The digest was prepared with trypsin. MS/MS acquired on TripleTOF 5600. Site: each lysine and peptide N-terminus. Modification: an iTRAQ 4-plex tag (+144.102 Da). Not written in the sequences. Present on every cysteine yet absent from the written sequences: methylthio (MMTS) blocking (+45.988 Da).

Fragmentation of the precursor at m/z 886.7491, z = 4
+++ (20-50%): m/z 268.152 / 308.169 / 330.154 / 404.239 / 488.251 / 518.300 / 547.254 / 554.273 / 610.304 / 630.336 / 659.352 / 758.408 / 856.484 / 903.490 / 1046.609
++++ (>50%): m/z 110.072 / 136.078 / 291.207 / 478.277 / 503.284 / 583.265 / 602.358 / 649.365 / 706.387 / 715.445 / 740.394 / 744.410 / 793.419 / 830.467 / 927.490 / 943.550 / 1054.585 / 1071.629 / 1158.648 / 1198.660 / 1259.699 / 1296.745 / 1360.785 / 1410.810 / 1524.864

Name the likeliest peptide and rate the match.
VAYIDGKYVLNPSYAQLTTSQLDLVVAGTR
Confidence in the match: 0.99

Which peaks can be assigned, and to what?
136.078 imm Y, 478.277 b3, 503.284 y5, 518.300 b7^2, 602.358 y6, 630.336 y12^2, 649.365 b9^2, 706.387 b5, 715.445 y7, 830.467 y8, 927.490 b14-H2O^2, 943.550 y9, 1054.585 y10-NH3, 1071.629 y10, 1158.648 y11, 1198.660 b8, 1259.699 y12, 1410.810 b10, 1524.864 b11

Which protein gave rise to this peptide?
Polyribonucleotide nucleotidyltransferase (pnp, B5EMD4), residues 153 to 182.